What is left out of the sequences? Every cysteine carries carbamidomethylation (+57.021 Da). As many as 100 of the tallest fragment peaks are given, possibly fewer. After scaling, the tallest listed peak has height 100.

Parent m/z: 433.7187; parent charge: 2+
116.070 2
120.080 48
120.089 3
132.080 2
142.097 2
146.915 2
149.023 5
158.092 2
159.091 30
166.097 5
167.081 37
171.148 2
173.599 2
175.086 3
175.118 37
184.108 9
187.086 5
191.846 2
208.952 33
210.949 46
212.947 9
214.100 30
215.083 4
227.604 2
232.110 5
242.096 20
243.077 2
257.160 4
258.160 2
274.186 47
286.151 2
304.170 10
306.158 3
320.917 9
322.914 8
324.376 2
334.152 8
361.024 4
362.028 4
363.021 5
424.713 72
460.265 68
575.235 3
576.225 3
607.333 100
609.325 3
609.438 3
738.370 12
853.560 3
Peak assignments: F immonium 120.080, y(1)-NH3 158.092, W immonium 159.091, y(1) 175.118, a(2) 232.110, b(2)-H2O 242.096, b(2)-NH3 243.077, y(2)-NH3 257.160, internal WV-CO 258.160, y(2) 274.186, internal WV 286.151, y(4)++ 304.170, internal FW-CO 306.158, internal FW 334.152, prec-H2O++ 424.713, y(3) 460.265, b(4)-H2O 575.235, b(4)-NH3 576.225, y(4) 607.333, y(5) 738.370
Candidate peptides:
* QMFWVR (prob. 99%)
PTMs: none; Intensity explained: 66%; From protein: Acyl-coenzyme A thioesterase 8 (ACOT8, O14734); Residues whose order the peaks leave open: none

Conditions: The sample comes from Homo sapiens. The protein sample was treated with trypsin for digestion. Ions fragmented via HCD.